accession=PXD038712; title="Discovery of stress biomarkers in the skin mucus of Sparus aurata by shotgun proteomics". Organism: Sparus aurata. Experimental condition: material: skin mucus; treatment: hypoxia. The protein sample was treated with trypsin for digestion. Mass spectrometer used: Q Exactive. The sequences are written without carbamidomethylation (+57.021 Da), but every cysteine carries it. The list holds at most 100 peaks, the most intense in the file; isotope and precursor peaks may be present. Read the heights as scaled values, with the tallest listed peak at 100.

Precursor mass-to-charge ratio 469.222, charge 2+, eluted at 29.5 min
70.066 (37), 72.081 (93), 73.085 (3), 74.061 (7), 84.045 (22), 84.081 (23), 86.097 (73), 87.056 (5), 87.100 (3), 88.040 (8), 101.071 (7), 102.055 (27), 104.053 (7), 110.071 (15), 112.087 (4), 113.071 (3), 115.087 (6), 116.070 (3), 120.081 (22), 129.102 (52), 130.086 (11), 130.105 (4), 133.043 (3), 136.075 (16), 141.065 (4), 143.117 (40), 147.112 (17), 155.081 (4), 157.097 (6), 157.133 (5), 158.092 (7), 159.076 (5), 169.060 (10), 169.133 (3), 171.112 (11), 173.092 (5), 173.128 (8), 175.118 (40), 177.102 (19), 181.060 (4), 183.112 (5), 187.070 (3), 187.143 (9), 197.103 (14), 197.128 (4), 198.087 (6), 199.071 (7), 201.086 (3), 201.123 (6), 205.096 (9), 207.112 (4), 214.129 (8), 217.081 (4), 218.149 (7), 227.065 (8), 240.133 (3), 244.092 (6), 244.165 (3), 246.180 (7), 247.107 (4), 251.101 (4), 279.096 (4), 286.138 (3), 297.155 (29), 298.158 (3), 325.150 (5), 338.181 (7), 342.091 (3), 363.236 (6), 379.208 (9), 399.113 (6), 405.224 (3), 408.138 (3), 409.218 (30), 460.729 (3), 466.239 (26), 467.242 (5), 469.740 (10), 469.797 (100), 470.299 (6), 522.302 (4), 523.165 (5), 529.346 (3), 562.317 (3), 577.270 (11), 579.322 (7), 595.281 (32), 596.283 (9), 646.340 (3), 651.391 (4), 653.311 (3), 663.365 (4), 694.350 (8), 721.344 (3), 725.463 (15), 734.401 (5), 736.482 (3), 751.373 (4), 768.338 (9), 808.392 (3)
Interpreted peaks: 175.118: y1 +R, 379.208: y3 +GF, 466.239: y4 +S, 595.281: y5 +E, 694.350: y6 +V, 751.373: y7 +G, 808.392: y8 +G, 187.070: b2 +EG, 244.092: b3 +G, 158.092: y1-NH3, 577.270: y5-H2O, 169.060: b2-H2O, 325.150: b4-H2O, 102.055: a1, 159.076: a2, 286.138: GVE internal, 72.081: imm. V, 84.045: imm. E-H2O, 112.087: imm. R-NH3, 120.081: imm. F, 73.085: imm. V 13C, 467.242: y4 13C, 596.283: y5 13C
Best match: EGGVESGFR
Conf.: almost certain, 99%
PTMs: none | Elemental formula: C39H60N12O15 | Calculated mass: 936.4301 Da | Explained intensity: 31% | Bonds covered: 7 of 8 | Protein: Macrophage-capping protein (CAPG, A0A671VU84) | Species: Sparus aurata